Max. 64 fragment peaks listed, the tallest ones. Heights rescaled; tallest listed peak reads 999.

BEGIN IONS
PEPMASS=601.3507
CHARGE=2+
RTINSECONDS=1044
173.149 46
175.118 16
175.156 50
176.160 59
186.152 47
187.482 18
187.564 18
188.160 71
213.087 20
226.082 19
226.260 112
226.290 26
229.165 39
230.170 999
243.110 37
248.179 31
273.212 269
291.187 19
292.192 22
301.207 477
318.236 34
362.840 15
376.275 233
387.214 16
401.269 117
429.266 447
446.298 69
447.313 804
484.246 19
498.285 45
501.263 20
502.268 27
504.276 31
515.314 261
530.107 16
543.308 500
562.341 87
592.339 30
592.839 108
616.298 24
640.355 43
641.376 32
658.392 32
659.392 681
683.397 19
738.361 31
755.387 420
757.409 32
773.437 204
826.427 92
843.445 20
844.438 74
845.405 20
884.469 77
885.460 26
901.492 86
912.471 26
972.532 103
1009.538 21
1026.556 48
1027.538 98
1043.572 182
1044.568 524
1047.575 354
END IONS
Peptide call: [+229.1629]-AQNPDAK[+229.1629]
How sure: 0.99
Precursor error: +0.0 ppm | Intensity explained: 71% | Bond coverage: 6 of 6 | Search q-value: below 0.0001 | Protein: Transcription factor A, mitochondrial (TFAM, Q00059) | Protein positions: 70-76 | Neutral mass: 1200.687 Da
Explained peaks: {"internal PD": 213.09, "tag ion": 230.17, "internal QN": 243.11, "a1+": 273.21, "b1+": 301.21, "y1+": 376.28, "a2+": 401.27, "b2+": 429.27, "y2+": 447.31, "a3+": 515.31, "b3+": 543.31, "y3+": 562.34, "precursor-H2O++": 592.34, "precursor-NH3++": 592.84, "b4+": 640.36, "y4-H2O+": 641.38, "y4+": 659.39, "b5-NH3+": 738.36, "b5+": 755.39, "y5+": 773.44, "b6+": 826.43, "y6-NH3+": 884.47, "y6+": 901.49}

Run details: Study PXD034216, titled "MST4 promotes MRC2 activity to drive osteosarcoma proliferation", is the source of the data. The sample was prepared from Homo sapiens. Sample conditions: strain: SaOS-2; material: osteosarcoma cells; tmt mix: MST4 overexpression and empty vector control, three replicates each. The proteins underwent trypsin digestion. Mass spectrometer Orbitrap Fusion, fragmentation HCD.